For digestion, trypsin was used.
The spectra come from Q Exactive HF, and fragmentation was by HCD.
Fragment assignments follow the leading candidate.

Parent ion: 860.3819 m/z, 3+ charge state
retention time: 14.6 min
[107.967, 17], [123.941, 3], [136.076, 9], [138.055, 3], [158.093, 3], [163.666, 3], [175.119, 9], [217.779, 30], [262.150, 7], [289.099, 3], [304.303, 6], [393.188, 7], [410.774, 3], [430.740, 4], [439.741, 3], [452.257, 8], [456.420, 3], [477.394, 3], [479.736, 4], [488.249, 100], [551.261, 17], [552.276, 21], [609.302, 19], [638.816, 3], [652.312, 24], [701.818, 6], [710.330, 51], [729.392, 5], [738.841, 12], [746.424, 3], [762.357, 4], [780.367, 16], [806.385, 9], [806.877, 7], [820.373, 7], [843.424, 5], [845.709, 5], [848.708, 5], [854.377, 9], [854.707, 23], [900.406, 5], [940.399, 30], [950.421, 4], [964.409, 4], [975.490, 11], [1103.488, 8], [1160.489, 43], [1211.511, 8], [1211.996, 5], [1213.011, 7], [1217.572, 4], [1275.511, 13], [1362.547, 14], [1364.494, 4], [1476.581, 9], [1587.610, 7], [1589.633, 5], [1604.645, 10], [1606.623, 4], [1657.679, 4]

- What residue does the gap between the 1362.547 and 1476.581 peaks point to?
  The spacing of 114.034 matches asparagine (N), whose residue mass is 114.043.

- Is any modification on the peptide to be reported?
  Affirmative: a TMT 6/10/11-plex tag on the N-terminus, carbamidomethylation on C2 and carbamidomethylation on C13.

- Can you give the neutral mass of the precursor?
  The calculation (m/z − 1.00728) × 3 returns 2578.124 Da.

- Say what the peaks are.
  175.119: y1 +R
262.150: y2 +S
393.188: y3 +M
551.261: y5 +GT
652.312: y6 +T
780.367: y7 +Q
940.399: y8 +C(cam)
1160.489: y10 +GY
1275.511: y11 +D
1362.547: y12 +S
1476.581: y13 +N
1604.645: y14 +Q
746.424: b4
430.740: b5 2+ +N
975.490: b6 +D
488.249: b6 2+
552.276: b7 2+ +Q
609.302: b8 2+ +N
710.330: b10 2+ +SD
738.841: b11 2+ +G
820.373: b12 2+ +Y
964.409: b14 2+ +C(cam)Q
158.093: y1-NH3
762.357: y7-H2O
1587.610: y14-NH3
729.392: b4-NH3
843.424: b5-NH3
479.736: b6-NH3 2+
701.818: b10-NH3 2+
854.377: parent-H2O 3+
854.707: parent-NH3 3+
289.099: int C(cam)Q
136.076: imm Y

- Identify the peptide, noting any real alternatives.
  (tmt)-RC(cam)TVNDQNSDGYC(cam)QTGTMSR
P(correct): 0.99

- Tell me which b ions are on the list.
  b4, b5, b6, b7, b8, b10, b11, b12 and b14.